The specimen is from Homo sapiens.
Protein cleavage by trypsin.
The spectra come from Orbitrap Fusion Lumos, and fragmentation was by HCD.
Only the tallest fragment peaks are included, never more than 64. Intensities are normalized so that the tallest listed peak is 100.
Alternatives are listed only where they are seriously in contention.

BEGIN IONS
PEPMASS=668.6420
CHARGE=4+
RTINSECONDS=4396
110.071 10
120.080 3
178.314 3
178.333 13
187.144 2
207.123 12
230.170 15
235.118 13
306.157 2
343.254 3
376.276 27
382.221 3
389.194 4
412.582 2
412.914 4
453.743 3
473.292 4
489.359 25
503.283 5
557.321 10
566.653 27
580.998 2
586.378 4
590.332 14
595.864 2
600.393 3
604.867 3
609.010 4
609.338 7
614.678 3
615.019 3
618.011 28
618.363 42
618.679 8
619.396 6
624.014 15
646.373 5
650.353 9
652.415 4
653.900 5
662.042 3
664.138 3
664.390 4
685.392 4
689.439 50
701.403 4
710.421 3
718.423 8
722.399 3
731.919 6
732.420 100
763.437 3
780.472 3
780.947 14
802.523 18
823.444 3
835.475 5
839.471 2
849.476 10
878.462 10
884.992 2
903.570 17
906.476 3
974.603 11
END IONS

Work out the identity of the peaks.
imm. H 110.071, imm. F 120.080, internal PH-28 207.123, cleaved tag 230.170, internal PH 235.118, internal PHA 306.157, b1 343.254, y1 376.276, internal DK[+229.1629] 473.292, y2 489.359, b2 503.283, b10(3+) 566.653, internal LDK[+229.1629] 586.378, b11(3+) 590.332, y9-18(2+) 595.864, y3-18 600.393, y9(2+) 604.867, b6(2+) 618.363, b12(3+) 624.014, b3 650.353, prec-18(4+) 664.138, prec-17(4+) 664.390, b14(3+) 685.392, y4 689.439, internal DK[+229.1629]VE 701.403, b8(2+) 732.420, b4 763.437, b9(2+) 780.947, y5 802.523, b10(2+) 849.476, b5 878.462, b11(2+) 884.992, y6 903.570, y7 974.603

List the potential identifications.
[+229.1629]-LC[+57.0215]FLDK[+229.1629]VEPHATIAEIK[+229.1629] (99%)

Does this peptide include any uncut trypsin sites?
1 missed: after K6.

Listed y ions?
y1, y2, y4, y5, y6, y7 and y9.